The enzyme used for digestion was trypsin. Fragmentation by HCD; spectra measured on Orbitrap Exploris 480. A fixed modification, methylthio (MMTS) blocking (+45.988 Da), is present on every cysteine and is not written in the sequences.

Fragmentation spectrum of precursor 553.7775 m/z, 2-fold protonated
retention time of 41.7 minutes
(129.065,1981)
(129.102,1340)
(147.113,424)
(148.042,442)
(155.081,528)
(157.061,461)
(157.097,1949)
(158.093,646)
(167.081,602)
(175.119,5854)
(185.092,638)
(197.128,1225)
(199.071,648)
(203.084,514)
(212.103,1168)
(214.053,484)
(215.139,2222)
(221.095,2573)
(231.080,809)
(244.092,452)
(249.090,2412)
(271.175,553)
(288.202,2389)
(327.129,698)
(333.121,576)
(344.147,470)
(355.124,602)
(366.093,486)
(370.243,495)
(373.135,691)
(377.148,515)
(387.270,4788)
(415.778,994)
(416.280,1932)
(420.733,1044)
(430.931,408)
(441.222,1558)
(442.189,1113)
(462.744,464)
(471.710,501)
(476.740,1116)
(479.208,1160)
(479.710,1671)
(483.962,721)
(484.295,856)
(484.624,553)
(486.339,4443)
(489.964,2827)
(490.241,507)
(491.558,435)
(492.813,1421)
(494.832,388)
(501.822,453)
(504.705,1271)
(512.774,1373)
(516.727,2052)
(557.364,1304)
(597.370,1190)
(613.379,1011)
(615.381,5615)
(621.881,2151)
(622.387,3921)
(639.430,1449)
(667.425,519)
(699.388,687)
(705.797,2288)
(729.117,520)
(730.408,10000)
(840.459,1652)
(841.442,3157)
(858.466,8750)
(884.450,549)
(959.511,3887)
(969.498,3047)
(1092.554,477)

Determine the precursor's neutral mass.
1105.540 Da, found by subtracting 1.00728 from the m/z and multiplying the difference by 2.

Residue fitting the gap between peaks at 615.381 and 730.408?
Between the peaks lies a gap of 115.027, matching aspartate (D), for which the residue mass is 115.027.

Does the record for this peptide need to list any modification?
Yes, the peptide carries oxidation on M1.

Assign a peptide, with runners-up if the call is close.
M(ox)TQDEVVIR 99%

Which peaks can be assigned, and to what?
158.093 → y1-NH3
175.119 → y1
185.092 → b2-CH4SO
221.095 → a2
231.080 → b2-H2O
244.092 → QD internal
249.090 → b2
271.175 → y2-NH3
288.202 → y2
344.147 → DEV internal
355.124 → QDE-H2O internal
370.243 → y3-NH3
373.135 → QDE internal
377.148 → b3
387.270 → y3
420.733 → y7-H2O++
486.339 → y4
597.370 → y5-H2O
615.381 → y5
730.408 → y6
840.459 → y7-H2O
841.442 → y7-NH3
858.466 → y7
959.511 → y8

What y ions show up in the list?
y1, y2, y3, y4, y5, y6, y7 and y8.